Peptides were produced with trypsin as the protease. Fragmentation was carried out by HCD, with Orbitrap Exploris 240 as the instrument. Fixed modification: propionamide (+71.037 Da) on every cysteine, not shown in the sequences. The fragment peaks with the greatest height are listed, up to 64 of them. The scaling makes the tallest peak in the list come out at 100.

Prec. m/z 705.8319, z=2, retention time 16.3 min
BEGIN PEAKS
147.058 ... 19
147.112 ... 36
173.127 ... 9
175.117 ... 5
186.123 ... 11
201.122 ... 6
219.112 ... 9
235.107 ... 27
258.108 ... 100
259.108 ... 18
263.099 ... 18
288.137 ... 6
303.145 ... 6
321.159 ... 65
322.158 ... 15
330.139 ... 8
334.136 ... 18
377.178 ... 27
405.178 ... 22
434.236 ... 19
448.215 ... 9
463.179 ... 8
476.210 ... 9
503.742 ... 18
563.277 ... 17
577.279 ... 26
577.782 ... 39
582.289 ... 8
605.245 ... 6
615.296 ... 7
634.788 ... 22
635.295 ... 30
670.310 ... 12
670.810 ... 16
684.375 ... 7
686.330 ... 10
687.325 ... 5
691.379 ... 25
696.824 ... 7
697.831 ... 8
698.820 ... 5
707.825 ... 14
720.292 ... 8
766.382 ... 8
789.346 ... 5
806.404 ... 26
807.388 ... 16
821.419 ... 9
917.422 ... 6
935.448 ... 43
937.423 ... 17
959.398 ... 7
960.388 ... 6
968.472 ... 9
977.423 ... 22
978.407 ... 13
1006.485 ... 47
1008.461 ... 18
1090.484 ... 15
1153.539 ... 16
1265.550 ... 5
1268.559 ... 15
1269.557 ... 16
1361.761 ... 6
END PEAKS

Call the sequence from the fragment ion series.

The precursor is at m/z 705.8319, its charge is 2+, and its neutral mass is 1409.649 Da.

Stepping through the y ions from the C-terminus, beginning from water plus a proton (19.018):
y1 147.112: +128.094 = K
y2 321.159: +174.047 = C(+71.04)
y3 434.236: +113.077 = L/I
y4 563.277: +129.041 = E
y5 691.379: +128.102 = K
y6 806.404: +115.025 = D
y7 935.448: +129.044 = E
y8 1006.485: +71.037 = A
y9 1153.539: +147.054 = F
y10 1268.559: +115.020 = D
How far from the last y ion to MH+? 142.10 = residues not identified by this step

Reading from the N-terminal end, the b series starts at a proton (1.007):
b? 258.108: +257.101 = a gap that may be A + W, or E + Q (this step gives no order)
b? 405.178: +147.070 = F
b? 476.210: +71.032 = A
b? 605.245: +129.035 = E
b? 977.423: +372.178 = a gap consistent with W + W
Last b ion to MH+ minus water: 415.22 = residues not identified by this step

These singly charged ions give only part of the sequence: <142.10>DFAEDKELCK. Any L could be I.

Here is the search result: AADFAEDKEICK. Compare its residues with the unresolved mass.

AA accounts for the 142.10 gap (calc. 142.074).
Whole peptide: calculated 1409.650 Da, measured 1409.649.

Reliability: high, 99%
Annotation:
b3: 258.11
y2: 321.16
y8: 1006.49
y7: 935.45
y1: 147.11
y10 2+ M+1: 635.30
int(DF-CO): 235.11
a4: 377.18
y6: 806.40
y9 2+: 577.28
y5: 691.38
y10 2+: 634.79
b9: 977.42
b4: 405.18
y3: 434.24
y8 2+: 503.74
int(ADF): 334.14
int(DF): 263.10
y4: 563.28
y11 2+ M+1: 670.81
y9: 1153.54
y10 M+1: 1269.56
b10: 1090.48
y10: 1268.56
y11 2+: 670.31
b5: 476.21
a5: 448.22
int(FA): 219.11
int(DFAE): 463.18
b7: 720.29
b9-H2O: 959.40
p-H2O 2+: 696.82
int(IC): 288.14
y7-H2O: 917.42
b6: 605.25
b9-NH3: 960.39
y2-H2O: 303.15